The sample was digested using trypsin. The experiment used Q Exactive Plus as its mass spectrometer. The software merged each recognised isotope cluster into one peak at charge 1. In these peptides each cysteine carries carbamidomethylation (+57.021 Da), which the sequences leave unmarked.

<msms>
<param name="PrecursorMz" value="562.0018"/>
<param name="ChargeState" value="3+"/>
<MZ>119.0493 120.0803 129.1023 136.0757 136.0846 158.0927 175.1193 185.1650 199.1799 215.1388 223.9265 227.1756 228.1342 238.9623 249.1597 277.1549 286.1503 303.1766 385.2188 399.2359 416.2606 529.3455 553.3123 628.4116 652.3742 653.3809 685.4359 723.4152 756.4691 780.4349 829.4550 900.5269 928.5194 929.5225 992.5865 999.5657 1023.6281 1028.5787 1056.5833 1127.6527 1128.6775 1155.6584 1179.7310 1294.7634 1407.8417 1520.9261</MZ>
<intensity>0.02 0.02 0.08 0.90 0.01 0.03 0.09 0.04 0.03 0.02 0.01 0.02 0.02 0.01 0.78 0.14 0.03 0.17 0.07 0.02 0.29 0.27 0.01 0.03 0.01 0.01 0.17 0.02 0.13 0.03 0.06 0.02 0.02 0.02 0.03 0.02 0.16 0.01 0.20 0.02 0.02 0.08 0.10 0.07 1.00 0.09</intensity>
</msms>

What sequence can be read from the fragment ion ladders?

Precursor m/z = 562.0018, charge = 3+, neutral mass = 1682.984 Da.

Series: y; read from: C-terminus; start: water plus a proton (19.018):
y1 175.1193: +156.1015 = R
y(n) 303.1766: +128.0573 = a gap (could be Q, or A + G, in either order)
y(n) 416.2606: +113.0840 = L/I
y(n) 529.3455: +113.0849 = L/I
y(n) 628.4116: +99.0661 = V
y(n) 685.4359: +57.0243 = G
y(n) 756.4691: +71.0332 = A
y(n) 1023.6281: +267.1590 = a gap of unknown composition
y(n) 1179.7310: +156.1029 = R
y(n) 1294.7634: +115.0324 = D
y(n) 1407.8417: +113.0783 = L/I
y(n) 1520.9261: +113.0844 = L/I
From the last y ion to the whole peptide (MH+): 163.06 = Y

Start at 1.007 (a proton) and follow the b series from the N-terminus:
b2 277.1549: +276.1476 = a gap (could be L/I + Y, in either order)
b(n) 829.4550: +552.3001 = a gap of unknown composition
b(n) 928.5194: +99.0644 = V
b(n) 999.5657: +71.0463 = A
b(n) 1056.5833: +57.0176 = G
b(n) 1155.6584: +99.0751 = V

Between the cleavages of b 829.4550 and y 1023.6281, by the precursor mass: 168.08 = a gap (could be A + P, in either order)

The steps fix YLLDR[168.08]VAGVLL[128.0573]R, where a mass stands for residues that they leave open. Mass does not tell L from I, so L stands for either.

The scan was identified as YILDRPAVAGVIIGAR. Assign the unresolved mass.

The gap of 168.08 is PA, calculated 168.090.
The gap of 128.0573 is GA, calculated 128.059.
Peptide mass: 1682.983 Da (calculated).

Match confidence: very strong
Marked peaks: 136.0757: imm. Y | 158.0927: y1-NH3 | 175.1193: y1 | 199.1799: internal-IL-CO | 227.1756: internal-IL | 228.1342: internal-VAG | 249.1597: a2 | 277.1549: b2 | 286.1503: y3-NH3 | 303.1766: y3 | 385.2188: internal-LDR | 399.2359: y4-NH3 | 416.2606: y4 | 529.3455: y5 | 628.4116: y6 | 685.4359: y7 | 756.4691: y8 | 829.4550: b7 | 900.5269: a8 | 928.5194: b8 | 929.5225: b8 M+1 | 999.5657: b9 | 1023.6281: y11 | 1056.5833: b10 | 1127.6527: a11 | 1155.6584: b11 | 1179.7310: y12 | 1294.7634: y13 | 1407.8417: y14 | 1520.9261: y15